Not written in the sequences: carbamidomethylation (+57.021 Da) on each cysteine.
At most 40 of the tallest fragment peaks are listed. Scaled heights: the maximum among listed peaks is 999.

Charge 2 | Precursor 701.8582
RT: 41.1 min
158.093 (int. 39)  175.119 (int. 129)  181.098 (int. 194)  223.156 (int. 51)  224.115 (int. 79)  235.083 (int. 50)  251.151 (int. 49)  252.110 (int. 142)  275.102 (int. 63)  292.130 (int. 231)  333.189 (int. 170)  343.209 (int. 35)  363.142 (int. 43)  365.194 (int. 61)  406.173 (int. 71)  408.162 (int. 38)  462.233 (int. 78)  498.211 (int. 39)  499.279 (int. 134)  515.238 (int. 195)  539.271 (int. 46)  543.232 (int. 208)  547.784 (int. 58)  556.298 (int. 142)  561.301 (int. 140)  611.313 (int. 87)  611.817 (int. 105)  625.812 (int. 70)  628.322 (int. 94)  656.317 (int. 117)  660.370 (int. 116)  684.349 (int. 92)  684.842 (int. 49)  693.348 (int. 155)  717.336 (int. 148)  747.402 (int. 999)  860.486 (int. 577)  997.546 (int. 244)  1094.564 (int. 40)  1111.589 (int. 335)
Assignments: 175.119 is y_1, 333.189 is y_3, 462.233 is y_4, 561.301 is y_5, 660.370 is y_6, 747.402 is y_7, 860.486 is y_8, 997.546 is y_9, 499.279 is y_9^2, 1111.589 is y_10, 556.298 is y_10^2, 292.130 is b_2, 406.173 is b_3, 543.232 is b_4, 656.317 is b_5, 158.093 is y_1-17, 1094.564 is y_10-17, 547.784 is y_10-17^2, 611.817 is y_11-17^2, 275.102 is b_2-17, 515.238 is a_4, 628.322 is a_5, 693.348 is p-17^2, 223.156 is internal-HI-28, 224.115 is internal-NH-28, 251.151 is internal-HI, 252.110 is internal-NH, 365.194 is internal-NHI
Possible identities: {"YQNHISVVEGTR": 0.99}
Molecular formula: C60H95N19O20
Precursor mass error: +1.3 ppm
Share of listed intensity explained: 84%
Bonds covered: 9 of 11
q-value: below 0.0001

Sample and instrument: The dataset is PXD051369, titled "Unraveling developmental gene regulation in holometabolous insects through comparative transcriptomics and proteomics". Derived from Bombyx mori. Conditions of this sample: material: whole animal; time: pupa, day 3 post-pupation; stage: pupa. Proteins were subjected to digestion with trypsin. Fragmentation was carried out by HCD, with Orbitrap Exploris 480 as the instrument.